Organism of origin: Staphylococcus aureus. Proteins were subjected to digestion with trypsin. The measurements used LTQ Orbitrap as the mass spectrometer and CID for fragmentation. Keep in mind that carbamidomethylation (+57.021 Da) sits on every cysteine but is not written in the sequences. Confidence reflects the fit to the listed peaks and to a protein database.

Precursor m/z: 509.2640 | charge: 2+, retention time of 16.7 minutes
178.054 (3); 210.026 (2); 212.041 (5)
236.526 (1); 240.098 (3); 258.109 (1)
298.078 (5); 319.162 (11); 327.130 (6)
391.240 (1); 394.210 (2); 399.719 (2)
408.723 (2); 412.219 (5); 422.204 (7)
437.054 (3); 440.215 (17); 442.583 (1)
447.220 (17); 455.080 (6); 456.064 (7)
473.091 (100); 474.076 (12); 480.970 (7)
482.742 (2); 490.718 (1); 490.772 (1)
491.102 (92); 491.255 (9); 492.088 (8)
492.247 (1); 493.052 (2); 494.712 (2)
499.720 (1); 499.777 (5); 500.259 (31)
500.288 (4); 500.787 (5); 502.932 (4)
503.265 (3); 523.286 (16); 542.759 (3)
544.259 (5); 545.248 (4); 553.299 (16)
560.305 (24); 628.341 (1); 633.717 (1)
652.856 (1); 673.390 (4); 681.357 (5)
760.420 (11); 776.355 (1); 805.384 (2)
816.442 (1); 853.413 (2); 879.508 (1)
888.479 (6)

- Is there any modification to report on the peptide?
  The answer is no.

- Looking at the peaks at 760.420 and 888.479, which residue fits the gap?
  Gap: 128.059 | Match: glutamine (Q) | Residue mass: 128.059

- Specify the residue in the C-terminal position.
  The residue is lysine (K).

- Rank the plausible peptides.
  1. EQSLLQGDK, near certain, 99%

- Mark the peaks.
  319.162 y3 +GDK; 447.220 y4 +Q; 560.305 y5 +L; 673.390 y6 +L; 760.420 y7 +S; 888.479 y8 +Q; 258.109 b2 +EQ; 240.098 b2-H2O; 327.130 b3-H2O; 440.215 b4-H2O; 553.299 b5-H2O; 681.357 b6-H2O; 853.413 b8-H2O; 500.259 p-H2O++

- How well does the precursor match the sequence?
  The m/z calculates to 509.2642, so the error is -0.4 ppm.

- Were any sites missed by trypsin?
  The peptide contains none.